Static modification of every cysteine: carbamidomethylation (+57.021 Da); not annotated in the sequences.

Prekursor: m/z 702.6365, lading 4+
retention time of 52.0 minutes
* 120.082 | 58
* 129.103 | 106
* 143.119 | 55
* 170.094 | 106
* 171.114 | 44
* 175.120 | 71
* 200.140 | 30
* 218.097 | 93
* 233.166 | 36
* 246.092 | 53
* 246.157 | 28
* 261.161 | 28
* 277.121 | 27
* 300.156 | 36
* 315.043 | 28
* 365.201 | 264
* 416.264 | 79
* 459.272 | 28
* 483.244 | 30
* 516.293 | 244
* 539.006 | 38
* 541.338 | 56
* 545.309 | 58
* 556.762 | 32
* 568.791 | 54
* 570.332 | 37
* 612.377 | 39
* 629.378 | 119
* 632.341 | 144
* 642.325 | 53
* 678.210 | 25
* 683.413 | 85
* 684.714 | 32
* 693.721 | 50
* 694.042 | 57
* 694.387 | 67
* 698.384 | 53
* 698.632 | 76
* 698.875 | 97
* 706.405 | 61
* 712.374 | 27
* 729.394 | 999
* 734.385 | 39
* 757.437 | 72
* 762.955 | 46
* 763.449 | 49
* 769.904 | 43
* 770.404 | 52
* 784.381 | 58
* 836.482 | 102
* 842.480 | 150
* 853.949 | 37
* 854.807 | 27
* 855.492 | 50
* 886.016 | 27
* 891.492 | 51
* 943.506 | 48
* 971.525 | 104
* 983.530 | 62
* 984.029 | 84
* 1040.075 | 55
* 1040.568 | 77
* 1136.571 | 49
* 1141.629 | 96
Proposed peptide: NMKFRSSWVFIAAKGLELPSEIQR
Posterior probability: 0.99
Modified residues: none; Elemental formula: C128H203N35O34S; Error: +7.7 ppm; Protein: Protein FAM3B (FAM3B, P58499); Residues: 181-204; Protein's organism: Homo sapiens; Measured neutral mass: 2806.517 Da
Peaks accounted for:
* 120.082 | 58 F immonium
* 129.103 | 106 unknown
* 143.119 | 55 internal GL-CO
* 170.094 | 106 unknown
* 171.114 | 44 internal GL
* 175.120 | 71 y_1
* 200.140 | 30 internal AK
* 218.097 | 93 a_2
* 233.166 | 36 internal FI-CO
* 246.092 | 53 b_2
* 246.157 | 28 unknown
* 261.161 | 28 internal FI
* 277.121 | 27 unknown
* 300.156 | 36 internal GLE
* 315.043 | 28 unknown
* 365.201 | 264 y_6^2
* 416.264 | 79 y_3
* 459.272 | 28 unknown
* 483.244 | 30 unknown
* 516.293 | 244 unknown
* 539.006 | 38 unknown
* 541.338 | 56 unknown
* 545.309 | 58 y_4
* 556.762 | 32 unknown
* 568.791 | 54 b_9^2
* 570.332 | 37 unknown
* 612.377 | 39 unknown
* 629.378 | 119 unknown
* 632.341 | 144 y_5
* 642.325 | 53 b_10^2
* 678.210 | 25 unknown
* 683.413 | 85 unknown
* 684.714 | 32 unknown
* 693.721 | 50 b_18^3
* 694.042 | 57 unknown
* 694.387 | 67 unknown
* 698.384 | 53 precursor-NH3^4
* 698.632 | 76 precursor-NH3^4 M+1
* 698.875 | 97 b_11^2
* 706.405 | 61 y_13^2
* 712.374 | 27 y_6-NH3
* 729.394 | 999 y_6
* 734.385 | 39 b_12^2
* 757.437 | 72 unknown
* 762.955 | 46 y_14^2
* 763.449 | 49 unknown
* 769.904 | 43 b_13^2
* 770.404 | 52 b_13^2 M+1
* 784.381 | 58 unknown
* 836.482 | 102 y_15^2
* 842.480 | 150 y_7
* 853.949 | 37 b_15-NH3^2
* 854.807 | 27 unknown
* 855.492 | 50 unknown
* 886.016 | 27 y_16^2
* 891.492 | 51 unknown
* 943.506 | 48 unknown
* 971.525 | 104 y_8
* 983.530 | 62 b_17^2
* 984.029 | 84 b_17^2 M+1
* 1040.075 | 55 b_18^2
* 1040.568 | 77 b_18^2 M+1
* 1136.571 | 49 b_9
* 1141.629 | 96 y_10

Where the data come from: The biological source of the sample is Homo sapiens. Enzyme: trypsin. Tandem mass spectra were obtained by HCD.